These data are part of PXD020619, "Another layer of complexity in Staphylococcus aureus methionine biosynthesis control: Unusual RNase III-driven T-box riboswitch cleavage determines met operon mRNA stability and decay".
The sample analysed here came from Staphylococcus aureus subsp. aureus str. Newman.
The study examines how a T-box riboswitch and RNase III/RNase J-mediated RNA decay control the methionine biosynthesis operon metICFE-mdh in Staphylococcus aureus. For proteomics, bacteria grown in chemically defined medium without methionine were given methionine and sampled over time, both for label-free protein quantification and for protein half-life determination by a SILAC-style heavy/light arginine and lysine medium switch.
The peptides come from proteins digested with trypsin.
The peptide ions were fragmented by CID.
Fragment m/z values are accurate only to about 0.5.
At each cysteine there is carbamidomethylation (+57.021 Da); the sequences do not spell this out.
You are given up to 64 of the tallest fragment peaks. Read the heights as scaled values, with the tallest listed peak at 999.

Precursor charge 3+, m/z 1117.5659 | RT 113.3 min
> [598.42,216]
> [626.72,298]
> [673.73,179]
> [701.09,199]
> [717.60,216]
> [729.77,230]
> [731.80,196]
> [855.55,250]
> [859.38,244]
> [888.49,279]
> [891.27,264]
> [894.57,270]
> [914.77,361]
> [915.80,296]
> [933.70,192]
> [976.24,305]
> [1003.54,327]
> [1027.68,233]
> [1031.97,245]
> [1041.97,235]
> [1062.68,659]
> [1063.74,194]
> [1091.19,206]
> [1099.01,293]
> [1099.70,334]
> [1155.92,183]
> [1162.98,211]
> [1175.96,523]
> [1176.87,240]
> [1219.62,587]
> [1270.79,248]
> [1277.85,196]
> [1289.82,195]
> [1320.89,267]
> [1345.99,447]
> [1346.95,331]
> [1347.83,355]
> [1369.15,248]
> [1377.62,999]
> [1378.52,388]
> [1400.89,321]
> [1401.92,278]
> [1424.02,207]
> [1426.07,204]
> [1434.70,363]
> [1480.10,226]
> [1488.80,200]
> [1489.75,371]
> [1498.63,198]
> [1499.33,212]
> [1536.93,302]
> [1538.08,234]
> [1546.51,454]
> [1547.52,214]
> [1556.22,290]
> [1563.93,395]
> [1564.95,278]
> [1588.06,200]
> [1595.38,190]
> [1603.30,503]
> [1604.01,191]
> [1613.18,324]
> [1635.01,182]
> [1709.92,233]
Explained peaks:
717.60 → y6
933.70 → y8 +TD
1062.68 → y9 +E
1175.96 → y10 +L
1345.99 → y12 +GL
673.73 → y12 2+
1588.06 → y14 +NQ
859.38 → y15 2+ +E
894.57 → y16 2+ +A
976.24 → y17 2+ +Y
1041.97 → y18 2+ +M
1099.01 → y19 2+ +N
1162.98 → y20 2+ +Q
1377.62 → y24 2+
1498.63 → y26 2+ +EI
598.42 → b5
914.77 → b8 +NSD
1027.68 → b9 +I
1155.92 → b10 +Q
1400.89 → b12 +NM
701.09 → b12 2+
1563.93 → b13 +Y
1635.01 → b14 +A
1003.54 → b17 2+ +ENQ
1488.80 → b26 2+
1480.10 → b26-H2O 2+
1063.74 → y9 isotope
1176.87 → y10 isotope
1346.95 → y12 isotope
1401.92 → b12 isotope
1564.95 → b13 isotope
Top hit: KLNEINSDIQNMYAENQGLLETDKTIIDK [0.70]; else KINEINSDIQNMYAENQGLLETDKTIIDK [0.30]
Precursor neutral mass: 3349.676 Da